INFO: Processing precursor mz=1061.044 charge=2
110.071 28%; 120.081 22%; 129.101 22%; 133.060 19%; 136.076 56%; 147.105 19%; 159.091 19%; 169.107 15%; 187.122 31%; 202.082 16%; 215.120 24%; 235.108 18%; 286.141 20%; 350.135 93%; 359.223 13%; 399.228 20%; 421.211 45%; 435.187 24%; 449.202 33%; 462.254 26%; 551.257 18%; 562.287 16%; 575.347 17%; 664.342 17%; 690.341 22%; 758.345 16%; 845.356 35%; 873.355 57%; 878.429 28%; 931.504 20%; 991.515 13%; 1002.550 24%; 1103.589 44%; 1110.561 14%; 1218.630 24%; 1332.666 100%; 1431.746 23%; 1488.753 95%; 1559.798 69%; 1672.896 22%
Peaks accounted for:
- y4, 462.254
- y5, 575.347
- y8, 931.504
- y9, 1002.550
- y10, 1103.589
- y11, 1218.630
- y12, 1332.666
- y13, 1431.746
- y14, 1488.753
- y15, 1559.798
- y16, 1672.896
- b2, 235.108
- b3, 350.135
- b4, 449.202
- b5, 562.287
- b7, 690.341
- y1-H2O, 129.101
- a4, 421.211
- internal ADV, 286.141
- Imm-Y, 136.076
Peptide: YADVLAGVNDTAENLIN(+0.98)SIK (probable)
Modified residues: deamidation on N17
Explained intensity: 64%
Backbone bonds with an ion: 13 of 19
Observed mass: 2120.073 Da
Stretches of unproven order: Y1-A2, E13-L15, N17-K20

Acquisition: Protease for the digest: trypsin.